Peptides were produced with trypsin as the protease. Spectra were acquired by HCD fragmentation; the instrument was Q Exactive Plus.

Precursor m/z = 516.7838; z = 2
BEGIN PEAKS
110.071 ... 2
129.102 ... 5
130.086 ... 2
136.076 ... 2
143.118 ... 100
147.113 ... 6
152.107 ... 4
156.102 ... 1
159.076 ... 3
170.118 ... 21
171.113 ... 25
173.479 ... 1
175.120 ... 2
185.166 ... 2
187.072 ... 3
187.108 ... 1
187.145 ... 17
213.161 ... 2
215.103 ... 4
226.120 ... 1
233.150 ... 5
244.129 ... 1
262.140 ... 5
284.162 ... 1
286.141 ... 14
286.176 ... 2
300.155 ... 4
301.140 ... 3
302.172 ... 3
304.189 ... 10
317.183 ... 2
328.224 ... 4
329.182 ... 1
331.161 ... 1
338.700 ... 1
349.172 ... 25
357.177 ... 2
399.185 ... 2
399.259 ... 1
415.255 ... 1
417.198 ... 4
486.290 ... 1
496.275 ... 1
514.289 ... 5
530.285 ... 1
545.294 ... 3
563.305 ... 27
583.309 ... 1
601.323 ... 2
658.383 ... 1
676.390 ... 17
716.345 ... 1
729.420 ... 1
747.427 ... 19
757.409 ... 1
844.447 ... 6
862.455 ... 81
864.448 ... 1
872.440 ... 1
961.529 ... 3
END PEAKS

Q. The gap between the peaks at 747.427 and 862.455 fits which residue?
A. The peaks are 115.028 apart, matching aspartate (D) with residue mass 115.027.

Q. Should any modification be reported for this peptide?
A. Yes: hydroxyisobutyrylation on K6.

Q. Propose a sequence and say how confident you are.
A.
#1 AVDALK(+86.04)SDK, probable

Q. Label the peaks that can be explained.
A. a2 143.118, y7 862.455, y4 563.305, b2 171.113, y3 349.172, y6 747.427, y5 676.390, b3 286.141, y1 147.113, y7-H2O 844.447, y1-H2O 129.102, y2 262.140, int. DALK(+86.04) 514.289, int. K(+86.04)SD 417.198, int. VD 215.103, int. LK(+86.04) 328.224, int. DAL 300.155, int. DA-CO 159.076, y4-H2O 545.294, int. DA 187.072, y8 961.529, int. K(+86.04)S 302.172, b4 357.177, int. K(+86.04)SD-H2O 399.185, y1-NH3 130.086, int. LK(+86.04)S 415.255, y3-H2O 331.161, int. K(+86.04)S-H2O 284.162, int. ALK(+86.04)S 486.290, int. ALK(+86.04) 399.259, int. VD-CO 187.108, y6-H2O 729.420, a4 329.182, y2-H2O 244.129, int. LK(+86.04)SD 530.285, y5++ 338.700, y5-H2O 658.383

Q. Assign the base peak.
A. At m/z 143.118 the ion is a2, which denotes the first 2 residues (AV), charge 1+, minus CO.